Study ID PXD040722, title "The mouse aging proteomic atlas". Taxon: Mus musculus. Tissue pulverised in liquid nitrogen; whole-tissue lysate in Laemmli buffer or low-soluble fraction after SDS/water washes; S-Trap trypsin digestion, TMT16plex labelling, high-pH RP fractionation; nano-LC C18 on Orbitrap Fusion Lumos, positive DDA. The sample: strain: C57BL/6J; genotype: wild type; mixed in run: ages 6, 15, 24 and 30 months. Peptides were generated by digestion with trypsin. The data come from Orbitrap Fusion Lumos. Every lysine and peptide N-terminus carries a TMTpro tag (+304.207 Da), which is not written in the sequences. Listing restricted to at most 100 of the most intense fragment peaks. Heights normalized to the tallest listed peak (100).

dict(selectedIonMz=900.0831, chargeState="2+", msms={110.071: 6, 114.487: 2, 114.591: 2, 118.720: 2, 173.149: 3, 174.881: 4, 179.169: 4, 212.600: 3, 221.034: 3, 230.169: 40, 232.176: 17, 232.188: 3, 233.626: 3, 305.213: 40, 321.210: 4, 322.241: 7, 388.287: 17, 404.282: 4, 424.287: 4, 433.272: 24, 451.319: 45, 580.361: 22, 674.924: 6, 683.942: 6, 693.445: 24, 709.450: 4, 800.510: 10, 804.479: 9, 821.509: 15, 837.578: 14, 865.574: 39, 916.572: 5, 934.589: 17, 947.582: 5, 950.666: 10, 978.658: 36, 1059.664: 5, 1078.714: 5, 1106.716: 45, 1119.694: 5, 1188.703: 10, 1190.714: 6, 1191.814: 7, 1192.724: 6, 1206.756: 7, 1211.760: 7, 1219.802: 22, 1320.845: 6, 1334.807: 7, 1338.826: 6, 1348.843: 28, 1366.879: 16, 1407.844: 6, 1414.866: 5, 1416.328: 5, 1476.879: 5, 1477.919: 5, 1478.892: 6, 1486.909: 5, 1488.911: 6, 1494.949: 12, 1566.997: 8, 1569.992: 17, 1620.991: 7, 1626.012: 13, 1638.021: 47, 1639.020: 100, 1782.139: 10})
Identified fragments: 451.319 = y(1), 580.361 = y(2), 693.445 = y(3), 821.509 = y(4), 934.589 = y(5), 1366.879 = y(6), 683.942 = y(6)^2, 433.272 = b(1), 865.574 = b(2), 978.658 = b(3), 1106.716 = b(4), 1219.802 = b(5), 1348.843 = b(6), 674.924 = b(6)^2, 804.479 = y(4)-NH3, 916.572 = y(5)-H2O, 837.578 = a(2), 950.666 = a(3), 1078.714 = a(4), 1320.845 = a(6), 305.213 = tag ion
First choice: QKLQLEK - 0.99
Precursor error: +1.0 ppm
Share of listed intensity explained: 48%
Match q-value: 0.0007
Neutral mass: 1798.152 Da
Order taken from the database: none